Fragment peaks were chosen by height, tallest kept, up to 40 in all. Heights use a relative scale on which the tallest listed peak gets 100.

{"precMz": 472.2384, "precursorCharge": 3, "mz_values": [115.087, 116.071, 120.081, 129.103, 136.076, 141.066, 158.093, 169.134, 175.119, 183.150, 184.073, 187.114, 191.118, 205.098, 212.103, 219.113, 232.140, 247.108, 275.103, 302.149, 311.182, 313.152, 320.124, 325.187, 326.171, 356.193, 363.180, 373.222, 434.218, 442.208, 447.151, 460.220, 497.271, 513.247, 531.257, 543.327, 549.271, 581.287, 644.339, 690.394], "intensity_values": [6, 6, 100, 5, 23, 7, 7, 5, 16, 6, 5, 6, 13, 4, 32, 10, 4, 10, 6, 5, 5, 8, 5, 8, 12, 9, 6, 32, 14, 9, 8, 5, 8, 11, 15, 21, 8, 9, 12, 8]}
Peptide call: EYDGFLFGIPTR
Certainty: very likely, 90%
Other contenders: none
Monoisotopic mass: 1413.6929 Da
Bonds covered: 4 of 11
Source protein: Non-anchored cell wall protein 4 (ncw-4, Q7SHF6)
Residues: 71-82
Taxon: Neurospora crassa
Observed mass: 1413.693 Da
Residues whose order the peaks leave open: E1-L6, G8-I9, P10-T11
Fragment assignments:
120.081	imm(F)
136.076	imm(Y)
158.093	y1-NH3+
175.119	y1+
187.114	y3++
205.098	int GF
275.103	b2-H2O+
320.124	int DGF
356.193	y3-NH3+
373.222	y3+
447.151	b4-H2O+
543.327	y5+
690.394	y6+

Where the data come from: This one is from Neurospora crassa. Sample details: strain: FGSC 2489; genotype: wild type; medium: Vogel's salts, pre-grown on 2% sucrose; treatment: D-galacturonic acid + L-rhamnose; dose: 1 mM each; time: 2 minute. Proteins were digested with trypsin. The instrument in this experiment was Q Exactive.